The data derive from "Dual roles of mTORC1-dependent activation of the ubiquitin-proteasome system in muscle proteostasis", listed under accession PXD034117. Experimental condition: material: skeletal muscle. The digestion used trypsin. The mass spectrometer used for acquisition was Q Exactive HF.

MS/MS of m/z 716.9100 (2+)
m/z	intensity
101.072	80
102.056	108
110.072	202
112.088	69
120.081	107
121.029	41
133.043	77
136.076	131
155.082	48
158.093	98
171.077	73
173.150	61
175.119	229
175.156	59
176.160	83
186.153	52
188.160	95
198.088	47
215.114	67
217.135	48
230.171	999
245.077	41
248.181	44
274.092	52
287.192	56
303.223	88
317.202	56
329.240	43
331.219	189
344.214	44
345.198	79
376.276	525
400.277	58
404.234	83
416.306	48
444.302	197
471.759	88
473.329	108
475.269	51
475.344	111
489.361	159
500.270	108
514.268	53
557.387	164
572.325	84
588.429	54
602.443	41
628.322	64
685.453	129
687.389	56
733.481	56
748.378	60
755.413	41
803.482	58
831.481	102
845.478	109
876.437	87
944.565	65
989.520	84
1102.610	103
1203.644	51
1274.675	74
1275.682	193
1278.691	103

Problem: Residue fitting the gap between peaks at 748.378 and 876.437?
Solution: The separation is 128.059, consistent with glutamine (Q) at residue mass 128.059.

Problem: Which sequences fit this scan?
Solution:
  (+229.16)-TLIQC(+57.02)LGSVGR [90%]

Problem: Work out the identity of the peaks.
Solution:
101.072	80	imm(Q)
102.056	108	?
110.072	202	?
112.088	69	imm(R-17)
120.081	107	?
121.029	41	?
133.043	77	imm(C(cam))
136.076	131	?
155.082	48	?
158.093	98	y1-17
171.077	73	?
173.150	61	?
175.119	229	y1
175.156	59	?
176.160	83	?
186.153	52	?
188.160	95	?
198.088	47	?
215.114	67	y2-17
217.135	48	?
230.171	999	whole tag
245.077	41	?
248.181	44	?
274.092	52	?
287.192	56	?
303.223	88	a1
317.202	56	?
329.240	43	?
331.219	189	b1
344.214	44	?
345.198	79	?
376.276	525	?
400.277	58	?
404.234	83	?
416.306	48	a2
444.302	197	b2
471.759	88	?
473.329	108	?
475.269	51	?
475.344	111	?
489.361	159	?
500.270	108	?
514.268	53	?
557.387	164	b3
572.325	84	?
588.429	54	?
602.443	41	?
628.322	64	?
685.453	129	?
687.389	56	?
733.481	56	?
748.378	60	y7
755.413	41	?
803.482	58	?
831.481	102	?
845.478	109	b5
876.437	87	y8
944.565	65	?
989.520	84	y9
1102.610	103	b8
1203.644	51	?
1274.675	74	?
1275.682	193	?
1278.691	103	?

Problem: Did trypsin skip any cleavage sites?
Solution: Zero missed sites.

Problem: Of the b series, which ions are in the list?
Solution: b1, b2, b3, b5 and b8.

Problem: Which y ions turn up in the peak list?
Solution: y1, y7, y8 and y9.